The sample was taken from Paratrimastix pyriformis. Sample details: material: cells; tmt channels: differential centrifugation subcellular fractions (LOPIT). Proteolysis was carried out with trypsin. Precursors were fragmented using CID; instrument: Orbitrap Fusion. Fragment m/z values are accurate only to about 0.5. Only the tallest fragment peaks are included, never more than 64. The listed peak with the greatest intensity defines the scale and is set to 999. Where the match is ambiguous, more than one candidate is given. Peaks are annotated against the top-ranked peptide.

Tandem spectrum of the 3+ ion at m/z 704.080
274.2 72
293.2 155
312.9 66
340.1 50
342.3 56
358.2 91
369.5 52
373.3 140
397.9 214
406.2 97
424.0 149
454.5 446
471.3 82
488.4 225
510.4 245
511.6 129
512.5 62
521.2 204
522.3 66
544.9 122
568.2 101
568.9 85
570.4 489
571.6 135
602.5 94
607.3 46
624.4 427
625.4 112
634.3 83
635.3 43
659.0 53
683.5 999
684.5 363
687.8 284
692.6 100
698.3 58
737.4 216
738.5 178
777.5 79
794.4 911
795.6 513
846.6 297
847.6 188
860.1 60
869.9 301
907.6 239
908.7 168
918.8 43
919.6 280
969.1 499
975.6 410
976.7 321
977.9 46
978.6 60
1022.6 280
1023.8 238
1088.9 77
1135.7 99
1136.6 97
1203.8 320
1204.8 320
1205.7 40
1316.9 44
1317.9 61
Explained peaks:
- 274.2: y(2)
- 373.3: y(3)
- 510.4: y(4)
- 624.4: y(5)
- 312.9: y(5)^2+
- 737.4: y(6)
- 369.5: y(6)^2+
- 794.4: y(7)
- 397.9: y(7)^2+
- 907.6: y(8)
- 454.5: y(8)^2+
- 1022.6: y(9)
- 1135.7: y(10)
- 568.2: y(10)^2+
- 358.2: b(1)
- 570.4: b(3)
- 683.5: b(4)
- 846.6: b(5)
- 424.0: b(5)^2+
- 975.6: b(6)
- 488.4: b(6)^2+
- 1088.9: b(7)
- 544.9: b(7)^2+
- 1203.8: b(8)
- 602.5: b(8)^2+
- 1316.9: b(9)
- 659.0: b(9)^2+
- 687.8: b(10)^2+
- 869.9: b(13)^2+
- 607.3: y(5)-17
- 777.5: y(7)-17
- 698.3: prec-18^3+
- 625.4: y(5) isotope
- 684.5: b(4) isotope
- 795.6: y(7) isotope
- 847.6: b(5) isotope
- 908.7: y(8) isotope
- 976.7: b(6) isotope
Proposed peptide: [TMT6plex]-QLVIYELDLGLNHVVR
Est. probability: 99%
Modified residues: a TMT 6/10/11-plex tag on the N-terminus; Calculated monoisotopic mass: 2109.2149 Da; Explained intensity: 74%; Bond coverage: 13 of 15; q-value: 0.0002; Protein match: Pre-mRNA-splicing factor RSE1 (PAPYR_6125, A0ABQ8UH97); Observed mass: 2109.218 Da